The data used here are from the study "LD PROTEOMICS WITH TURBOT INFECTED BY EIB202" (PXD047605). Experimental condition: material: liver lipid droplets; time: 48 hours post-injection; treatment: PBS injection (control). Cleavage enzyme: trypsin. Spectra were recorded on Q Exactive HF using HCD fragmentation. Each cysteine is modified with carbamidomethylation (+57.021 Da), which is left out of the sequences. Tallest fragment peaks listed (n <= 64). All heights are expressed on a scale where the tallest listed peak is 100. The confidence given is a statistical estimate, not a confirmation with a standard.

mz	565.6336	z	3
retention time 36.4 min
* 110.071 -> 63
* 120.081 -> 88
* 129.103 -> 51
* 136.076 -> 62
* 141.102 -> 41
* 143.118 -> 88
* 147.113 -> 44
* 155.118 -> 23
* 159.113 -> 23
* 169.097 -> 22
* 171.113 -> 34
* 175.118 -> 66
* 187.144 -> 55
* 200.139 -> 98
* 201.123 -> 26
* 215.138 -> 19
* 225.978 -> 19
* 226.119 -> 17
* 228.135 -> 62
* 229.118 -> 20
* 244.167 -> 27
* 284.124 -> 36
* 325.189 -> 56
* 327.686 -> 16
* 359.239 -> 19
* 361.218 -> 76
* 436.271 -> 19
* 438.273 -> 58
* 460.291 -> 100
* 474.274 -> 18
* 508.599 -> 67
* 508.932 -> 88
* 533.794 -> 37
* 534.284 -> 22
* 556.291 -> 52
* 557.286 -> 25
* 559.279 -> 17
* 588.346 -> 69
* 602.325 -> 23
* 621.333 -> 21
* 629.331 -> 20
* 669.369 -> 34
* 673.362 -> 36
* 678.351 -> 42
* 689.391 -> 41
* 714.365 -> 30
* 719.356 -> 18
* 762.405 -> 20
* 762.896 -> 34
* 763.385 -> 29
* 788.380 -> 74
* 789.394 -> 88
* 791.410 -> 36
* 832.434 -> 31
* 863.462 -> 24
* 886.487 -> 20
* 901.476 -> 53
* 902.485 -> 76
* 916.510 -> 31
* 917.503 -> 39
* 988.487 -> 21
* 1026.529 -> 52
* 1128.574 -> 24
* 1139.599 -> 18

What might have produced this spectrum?
LGFTHLYSSTQVSVR
Reliability: 0.99
Next best: none

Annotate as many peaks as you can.
110.071 Imm-H, 120.081 Imm-F, 136.076 Imm-Y, 143.118 a2, 171.113 b2, 175.118 y1, 361.218 y3, 460.291 y4, 508.932 y13^3+, 556.291 b5, 588.346 y5, 669.369 b6, 689.391 y6, 762.896 y13^2+, 791.410 y14^2+, 832.434 b7, 863.462 y8, 988.487 b9-18, 1026.529 y9, 1139.599 y10